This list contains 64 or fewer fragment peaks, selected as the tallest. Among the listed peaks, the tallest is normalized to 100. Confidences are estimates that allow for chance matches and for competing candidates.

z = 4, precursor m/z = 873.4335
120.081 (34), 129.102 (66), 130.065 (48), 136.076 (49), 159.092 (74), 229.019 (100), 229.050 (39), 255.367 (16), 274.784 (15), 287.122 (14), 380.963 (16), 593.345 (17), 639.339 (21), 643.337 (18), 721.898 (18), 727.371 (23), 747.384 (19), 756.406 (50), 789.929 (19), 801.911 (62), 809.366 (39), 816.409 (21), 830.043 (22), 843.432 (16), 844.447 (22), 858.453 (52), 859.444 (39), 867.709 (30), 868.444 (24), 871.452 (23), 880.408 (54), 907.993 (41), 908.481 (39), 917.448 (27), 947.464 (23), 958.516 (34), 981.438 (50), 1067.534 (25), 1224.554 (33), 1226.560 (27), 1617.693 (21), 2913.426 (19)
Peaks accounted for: [(809.366, "y6"), (880.408, "y7"), (981.438, "y8"), (1224.554, "y10"), (593.345, "b11^2+"), (721.898, "b13^2+"), (801.911, "b14^2+"), (858.453, "b15^2+"), (907.993, "b16^2+"), (958.516, "b17^2+"), (639.339, "b17^3+"), (816.409, "y7-64"), (917.448, "y8-64"), (136.076, "imm. Y"), (159.092, "imm. W")]
Suggested sequence: KVTISNRLVSSPC(+57.02)C(+57.02)IVTSTYGWTANM(+15.99)ERIM, probability 50%; else KVTISNRLVSSPC(+57.02)C(+57.02)IVTSTYGWTANMERIM(+15.99), probability 40%
Organism: Homo sapiens

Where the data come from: The material is from Homo sapiens. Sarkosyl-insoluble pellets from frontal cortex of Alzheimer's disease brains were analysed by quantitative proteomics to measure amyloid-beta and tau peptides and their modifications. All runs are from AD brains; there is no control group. 1% sarkosyl extraction of frontal cortex, 100,000g pellet, trypsin or Lys-N digestion, stable isotope labelled standards, label-free LC-MS/MS on Orbitrap. Recorded for this sample: material: frontal cortex; clinical group: Alzheimer's disease. Digestion enzyme: Lys-N. MS/MS on Orbitrap Eclipse, fragmentation by HCD.